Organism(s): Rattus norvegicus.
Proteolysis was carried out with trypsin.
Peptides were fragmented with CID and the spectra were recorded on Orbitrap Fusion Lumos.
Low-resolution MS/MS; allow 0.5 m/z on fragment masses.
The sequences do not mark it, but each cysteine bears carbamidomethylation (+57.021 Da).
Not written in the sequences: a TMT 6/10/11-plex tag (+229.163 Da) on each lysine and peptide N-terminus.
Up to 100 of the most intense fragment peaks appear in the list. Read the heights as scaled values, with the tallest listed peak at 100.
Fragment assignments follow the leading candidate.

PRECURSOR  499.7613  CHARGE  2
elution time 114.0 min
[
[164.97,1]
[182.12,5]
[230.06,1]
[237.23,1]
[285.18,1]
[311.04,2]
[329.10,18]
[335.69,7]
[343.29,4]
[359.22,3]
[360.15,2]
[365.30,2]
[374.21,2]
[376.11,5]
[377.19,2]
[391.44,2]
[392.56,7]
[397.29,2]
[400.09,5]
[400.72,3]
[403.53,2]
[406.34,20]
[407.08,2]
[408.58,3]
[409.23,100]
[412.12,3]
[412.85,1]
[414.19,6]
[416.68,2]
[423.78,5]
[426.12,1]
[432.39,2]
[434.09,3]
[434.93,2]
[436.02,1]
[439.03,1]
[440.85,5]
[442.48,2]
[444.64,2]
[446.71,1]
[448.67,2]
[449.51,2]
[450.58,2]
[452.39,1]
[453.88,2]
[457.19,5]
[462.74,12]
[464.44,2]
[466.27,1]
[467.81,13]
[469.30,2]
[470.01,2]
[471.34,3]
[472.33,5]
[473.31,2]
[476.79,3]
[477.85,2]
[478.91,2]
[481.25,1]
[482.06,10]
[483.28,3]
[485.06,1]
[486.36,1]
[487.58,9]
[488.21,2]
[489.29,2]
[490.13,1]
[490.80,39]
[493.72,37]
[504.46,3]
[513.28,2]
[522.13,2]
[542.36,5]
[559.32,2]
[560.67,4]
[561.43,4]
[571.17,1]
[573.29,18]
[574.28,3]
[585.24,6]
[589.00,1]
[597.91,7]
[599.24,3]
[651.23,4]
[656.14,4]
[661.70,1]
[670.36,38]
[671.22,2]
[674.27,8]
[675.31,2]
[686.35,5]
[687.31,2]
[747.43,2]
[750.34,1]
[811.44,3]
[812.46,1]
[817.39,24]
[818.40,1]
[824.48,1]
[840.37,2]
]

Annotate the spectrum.
490.80 parent-H2O++, 670.36 b5, 817.39 b6, 329.10 y2, 414.19 b2, 585.24 y5, 542.36 b3, 400.09 y3, 457.19 y4, 182.12 y1, 343.29 b1, 671.22 b5 isotope, 818.40 b6 isotope

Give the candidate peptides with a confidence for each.
IAQGAM[+15.9949]Y - almost certain